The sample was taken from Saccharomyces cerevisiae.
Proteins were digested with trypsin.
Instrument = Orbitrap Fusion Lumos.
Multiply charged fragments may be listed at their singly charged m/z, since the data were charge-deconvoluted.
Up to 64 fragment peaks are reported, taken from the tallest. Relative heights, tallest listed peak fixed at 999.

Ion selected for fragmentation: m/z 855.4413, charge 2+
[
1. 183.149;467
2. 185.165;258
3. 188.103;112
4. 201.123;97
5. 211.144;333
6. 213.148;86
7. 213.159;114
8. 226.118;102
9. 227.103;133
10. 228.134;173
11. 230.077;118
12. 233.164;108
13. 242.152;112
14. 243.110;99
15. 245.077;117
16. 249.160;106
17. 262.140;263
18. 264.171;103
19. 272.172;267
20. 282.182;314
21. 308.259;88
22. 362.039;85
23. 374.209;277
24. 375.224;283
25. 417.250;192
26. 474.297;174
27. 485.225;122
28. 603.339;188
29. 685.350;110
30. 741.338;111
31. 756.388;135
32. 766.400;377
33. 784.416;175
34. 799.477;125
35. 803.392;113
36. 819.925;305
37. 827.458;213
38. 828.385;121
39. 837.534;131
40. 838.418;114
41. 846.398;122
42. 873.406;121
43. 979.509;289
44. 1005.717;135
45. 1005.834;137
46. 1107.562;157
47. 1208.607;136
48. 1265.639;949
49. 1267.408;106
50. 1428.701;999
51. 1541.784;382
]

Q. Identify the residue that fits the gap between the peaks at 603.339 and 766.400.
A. A gap of 163.061 fits tyrosine (Y), residue mass 163.063.

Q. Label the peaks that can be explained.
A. 262.14 = y2, 375.22 = y3, 474.30 = y4, 603.34 = y5, 766.40 = y6, 979.51 = y8, 1208.61 = y10, 1265.64 = y11, 1428.70 = y12, 1541.78 = y13, 819.93 = y14++, 282.18 = b3, 264.17 = b3-H2O, 828.39 = b8-NH3, 183.15 = internal PI-CO, 185.17 = internal VL-CO, 211.14 = internal PI, 213.16 = internal VL, 243.11 = internal QN, 374.21 = internal PIY

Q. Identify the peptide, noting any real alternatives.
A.
* APIYGTQNVYEVLDK 0.99

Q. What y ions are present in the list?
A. y2, y3, y4, y5, y6, y8, y10, y11, y12, y13 and y14.

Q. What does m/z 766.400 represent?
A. m/z 766.400 is due to y6, that is, the last 6 residues (YEVLDK), charge 1+.

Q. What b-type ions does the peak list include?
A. b3.